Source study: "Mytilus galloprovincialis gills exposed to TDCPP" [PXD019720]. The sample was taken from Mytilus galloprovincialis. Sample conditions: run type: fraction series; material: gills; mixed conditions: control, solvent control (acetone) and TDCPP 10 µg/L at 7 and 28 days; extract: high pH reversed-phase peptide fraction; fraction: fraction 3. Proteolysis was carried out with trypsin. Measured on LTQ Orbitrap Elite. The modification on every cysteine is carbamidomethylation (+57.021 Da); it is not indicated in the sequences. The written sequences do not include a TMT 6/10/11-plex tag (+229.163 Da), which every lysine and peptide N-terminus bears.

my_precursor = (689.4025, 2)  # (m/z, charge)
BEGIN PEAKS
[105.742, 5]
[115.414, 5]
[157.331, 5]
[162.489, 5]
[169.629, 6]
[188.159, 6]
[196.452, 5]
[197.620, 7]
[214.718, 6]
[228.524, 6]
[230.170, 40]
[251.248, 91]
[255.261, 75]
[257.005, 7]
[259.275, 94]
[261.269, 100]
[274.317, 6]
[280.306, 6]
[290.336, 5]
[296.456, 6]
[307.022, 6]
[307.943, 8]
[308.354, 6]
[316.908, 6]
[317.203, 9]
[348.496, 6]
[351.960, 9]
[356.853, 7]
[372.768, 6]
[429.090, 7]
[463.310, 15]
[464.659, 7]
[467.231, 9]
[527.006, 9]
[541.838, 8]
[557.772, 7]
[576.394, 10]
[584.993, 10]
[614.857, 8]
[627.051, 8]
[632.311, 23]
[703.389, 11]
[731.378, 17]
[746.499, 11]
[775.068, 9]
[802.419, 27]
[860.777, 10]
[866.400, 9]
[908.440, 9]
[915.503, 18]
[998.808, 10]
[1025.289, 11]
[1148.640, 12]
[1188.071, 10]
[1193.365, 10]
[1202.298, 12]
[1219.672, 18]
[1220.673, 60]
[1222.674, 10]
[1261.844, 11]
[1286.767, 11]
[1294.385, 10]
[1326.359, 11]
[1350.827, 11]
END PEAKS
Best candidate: SGEEVALSK - high
Mods: only the fixed ones; Chemical formula: C54[13C]8H106N12[15N]2O20; Calculated mass: 1376.7917 Da; Error: -0.9 ppm; Intensity explained: 18%; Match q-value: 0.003; Source protein: Tetratricopeptide repeat protein 29 (MGAL_10B037325, A0A8B6CZ75); Protein positions: 538-546; Organism: Mytilus galloprovincialis
Peak identities:
tag ion 230.170
b6 802.419
b4 632.311
b7 915.503
b5 731.378
y2 463.310
a5 703.389
y5 746.499
y3 576.394
b1 317.203